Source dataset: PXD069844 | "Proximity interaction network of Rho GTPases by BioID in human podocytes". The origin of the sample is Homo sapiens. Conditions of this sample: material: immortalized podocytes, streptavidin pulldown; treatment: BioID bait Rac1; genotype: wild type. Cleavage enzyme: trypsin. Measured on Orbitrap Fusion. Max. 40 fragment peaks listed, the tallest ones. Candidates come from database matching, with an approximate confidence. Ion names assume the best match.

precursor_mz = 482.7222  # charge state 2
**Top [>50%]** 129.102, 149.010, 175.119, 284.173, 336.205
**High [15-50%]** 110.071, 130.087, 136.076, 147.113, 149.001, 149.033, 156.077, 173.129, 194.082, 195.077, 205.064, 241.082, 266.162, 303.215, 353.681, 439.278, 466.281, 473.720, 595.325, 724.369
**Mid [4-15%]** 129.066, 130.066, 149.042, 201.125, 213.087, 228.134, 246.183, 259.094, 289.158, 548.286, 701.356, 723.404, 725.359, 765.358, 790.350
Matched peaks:
mz,ion
175.12,y1 +R
303.22,y2 +K
466.28,y3 +Y
595.33,y4 +E
724.37,y5 +E
241.08,b2 +[-17.0265]-QE
289.16,y4-H2O++
353.68,y5-H2O++
213.09,a2
473.72,precursor-H2O++
136.08,Y immonium
Candidate: [-17.0265]-QEEEYKR - 99%
Elemental formula: C41H61N11O16 | Precursor error: +0.1 ppm | Share of listed intensity explained: 32% | Bonds covered: 5 of 6 | Protein: Splicing factor, suppressor of white-apricot homolog (SFSWAP, Q12872) | Residues whose order the peaks leave open: Q1-E2